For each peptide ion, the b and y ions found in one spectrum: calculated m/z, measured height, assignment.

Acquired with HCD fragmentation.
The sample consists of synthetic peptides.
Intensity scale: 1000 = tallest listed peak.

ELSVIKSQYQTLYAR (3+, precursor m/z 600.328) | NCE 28
[
175.119, 80 "y1"
243.134, 260 "b2"
246.156, 100 "y2"
261.655, 30 "y4 2+"
330.166, 50 "b3"
376.208, 10 "y6 2+"
409.219, 470 "y3"
429.234, 20 "b4"
457.740, 20 "y7 2+"
522.303, 360 "y4"
542.318, 10 "b5"
623.351, 870 "y5"
629.333, 560 "y10 2+"
685.875, 650 "y11 2+"
735.409, 180 "y12 2+"
751.410, 300 "y6"
778.925, 1000 "y13 2+"
835.467, 30 "y14 2+"
885.504, 20 "b8"
914.473, 130 "y7"
1042.532, 50 "y8"
1048.567, 20 "b9"
1129.564, 240 "y9"
1257.659, 40 "y10"
]

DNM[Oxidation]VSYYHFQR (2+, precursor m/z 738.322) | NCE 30
[
175.119, 110 "y1"
230.077, 210 "b2"
303.178, 100 "y2"
377.113, 500 "b3"
450.246, 200 "y3"
457.219, 30 "y6 2+"
476.181, 80 "b4"
500.735, 30 "y7 2+"
550.270, 30 "y8 2+"
587.305, 350 "y4"
623.787, 140 "y9 2+"
680.809, 30 "y10 2+"
750.368, 330 "y5"
913.432, 330 "y6"
1000.464, 1000 "y7"
1026.399, 30 "b8"
1099.532, 300 "y8"
]

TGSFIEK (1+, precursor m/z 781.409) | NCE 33
[
147.113, 481 "y1"
159.076, 101 "b2"
246.108, 1000 "b3"
276.155, 646 "y2"
389.239, 722 "y3"
393.177, 975 "b4"
506.261, 380 "b5"
536.308, 215 "y4"
623.340, 165 "y5"
635.304, 127 "b6"
]

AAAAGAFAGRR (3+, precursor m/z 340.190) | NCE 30
[
143.081, 640 "b2"
175.119, 420 "y1"
214.119, 110 "b3"
230.143, 30 "y4 2+"
303.677, 120 "y5 2+"
339.196, 120 "y6 2+"
342.177, 10 "b5"
367.706, 570 "y7 2+"
388.242, 60 "y3"
403.225, 820 "y8 2+"
438.744, 1000 "y9 2+"
459.279, 110 "y4"
474.262, 290 "y10 2+"
560.283, 50 "b7"
606.347, 90 "y5"
677.384, 30 "y6"
734.406, 80 "y7"
805.443, 20 "y8"
]